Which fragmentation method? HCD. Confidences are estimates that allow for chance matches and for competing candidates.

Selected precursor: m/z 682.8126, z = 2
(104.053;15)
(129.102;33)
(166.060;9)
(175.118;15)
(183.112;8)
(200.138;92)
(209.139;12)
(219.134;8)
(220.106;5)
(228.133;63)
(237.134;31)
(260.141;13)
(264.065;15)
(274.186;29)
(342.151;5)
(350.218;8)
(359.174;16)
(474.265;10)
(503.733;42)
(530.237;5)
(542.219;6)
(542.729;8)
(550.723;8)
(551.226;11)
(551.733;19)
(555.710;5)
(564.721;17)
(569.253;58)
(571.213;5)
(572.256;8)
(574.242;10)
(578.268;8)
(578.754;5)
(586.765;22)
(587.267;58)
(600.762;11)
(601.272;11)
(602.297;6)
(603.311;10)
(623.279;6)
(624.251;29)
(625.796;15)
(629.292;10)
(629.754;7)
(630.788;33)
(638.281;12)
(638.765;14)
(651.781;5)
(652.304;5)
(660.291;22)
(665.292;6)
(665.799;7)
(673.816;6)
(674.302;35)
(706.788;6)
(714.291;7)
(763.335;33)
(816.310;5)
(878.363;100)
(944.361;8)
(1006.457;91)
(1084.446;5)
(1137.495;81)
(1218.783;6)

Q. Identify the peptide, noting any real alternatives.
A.
1) NLMKDC[+57.0215]EAEVR (confidence 0.90)

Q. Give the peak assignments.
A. {"immonium M": 104.053, "y1": 175.118, "a2": 200.138, "b2": 228.133, "internal MK": 260.141, "y2": 274.186, "b3-NH3": 342.151, "b3": 359.174, "y4": 474.265, "y8++": 503.733, "y9++": 569.253, "b5": 602.297, "y5": 603.311, "y10++": 625.796, "parent-H2O++": 673.816, "parent-NH3++": 674.302, "y6": 763.335, "y7": 878.363, "y8": 1006.457, "y9": 1137.495}

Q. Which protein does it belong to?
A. Serine/threonine-protein phosphatase 2A 65 kDa regulatory subunit A alpha isoform (PPP2R1A, P30153), residues 289 to 299.

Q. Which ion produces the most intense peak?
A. Identity of m/z 878.363: y7 - the last 7 residues (DCEAEVR), charge 1+.

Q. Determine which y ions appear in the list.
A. y1, y2, y4, y5, y6, y7, y8, y9 and y10.